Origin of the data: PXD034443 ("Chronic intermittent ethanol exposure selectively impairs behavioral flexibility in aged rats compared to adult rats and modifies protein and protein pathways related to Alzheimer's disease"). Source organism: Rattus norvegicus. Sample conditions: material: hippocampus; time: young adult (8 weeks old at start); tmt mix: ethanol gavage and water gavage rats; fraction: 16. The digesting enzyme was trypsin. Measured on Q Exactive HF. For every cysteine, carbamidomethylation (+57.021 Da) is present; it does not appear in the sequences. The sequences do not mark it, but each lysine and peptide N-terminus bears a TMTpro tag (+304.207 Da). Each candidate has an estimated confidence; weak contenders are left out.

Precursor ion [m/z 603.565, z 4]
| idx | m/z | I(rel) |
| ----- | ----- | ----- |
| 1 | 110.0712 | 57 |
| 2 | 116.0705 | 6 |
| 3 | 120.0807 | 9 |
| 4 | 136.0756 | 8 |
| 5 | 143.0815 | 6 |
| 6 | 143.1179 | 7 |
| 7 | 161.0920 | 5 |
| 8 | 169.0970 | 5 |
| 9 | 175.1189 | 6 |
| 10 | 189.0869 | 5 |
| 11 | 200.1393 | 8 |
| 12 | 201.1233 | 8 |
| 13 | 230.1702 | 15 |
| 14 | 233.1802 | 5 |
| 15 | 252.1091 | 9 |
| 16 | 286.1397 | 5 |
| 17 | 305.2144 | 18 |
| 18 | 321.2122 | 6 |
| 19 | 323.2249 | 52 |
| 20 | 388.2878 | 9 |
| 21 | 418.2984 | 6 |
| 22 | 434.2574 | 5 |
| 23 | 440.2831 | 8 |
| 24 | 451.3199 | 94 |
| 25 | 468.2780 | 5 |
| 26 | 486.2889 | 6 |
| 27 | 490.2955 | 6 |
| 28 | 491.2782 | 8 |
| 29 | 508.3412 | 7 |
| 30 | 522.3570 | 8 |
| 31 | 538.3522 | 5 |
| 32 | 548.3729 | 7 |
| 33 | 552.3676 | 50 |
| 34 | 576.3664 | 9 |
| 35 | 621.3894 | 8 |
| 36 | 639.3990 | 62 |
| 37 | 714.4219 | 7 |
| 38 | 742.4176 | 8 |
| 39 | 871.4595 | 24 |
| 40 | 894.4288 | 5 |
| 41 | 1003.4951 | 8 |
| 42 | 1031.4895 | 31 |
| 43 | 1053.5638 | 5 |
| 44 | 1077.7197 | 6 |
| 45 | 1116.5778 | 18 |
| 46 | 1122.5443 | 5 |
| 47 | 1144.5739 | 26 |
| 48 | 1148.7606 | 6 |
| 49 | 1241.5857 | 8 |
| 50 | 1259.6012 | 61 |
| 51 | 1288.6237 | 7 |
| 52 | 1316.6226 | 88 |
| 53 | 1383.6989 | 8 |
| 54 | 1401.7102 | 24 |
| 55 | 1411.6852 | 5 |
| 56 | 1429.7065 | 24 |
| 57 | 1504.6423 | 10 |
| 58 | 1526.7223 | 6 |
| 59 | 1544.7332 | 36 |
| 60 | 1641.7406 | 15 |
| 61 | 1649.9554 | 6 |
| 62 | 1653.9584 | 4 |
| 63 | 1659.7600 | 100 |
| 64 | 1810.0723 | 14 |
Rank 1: HNSVECLDGLDDISTK (99%)
Mods: only the fixed ones
Chemical formula: C89[13C]14H169N23[15N]4O36S
Monoisotopic mass: 2410.2295 Da
Matched intensity: 73%
Bonds covered: 12 of 15
Protein: G protein-activated inward rectifier potassium channel 1 (Kcnj3, P63251)
Position in protein: 383-398
Ion assignments: imm H (110.0712), internal-ST-28 (161.0920), internal-ST (189.0869), internal-IS (201.1233), internal-LDG (286.1397), intact tag (305.2144), y5^2 (434.2574), y1 (451.3199), y2 (552.3676), y3-18 (621.3894), y3 (639.3990), a4 (714.4219), b4 (742.4176), b5 (871.4595), a6 (1003.4951), b6 (1031.4895), a7 (1116.5778), b7 (1144.5739), b8-18 (1241.5857), b8 (1259.6012), a9 (1288.6237), b9 (1316.6226), a10 (1401.7102), b10-18 (1411.6852), b10 (1429.7065), b11-18 (1526.7223), b11 (1544.7332), b12-18 (1641.7406), b12 (1659.7600)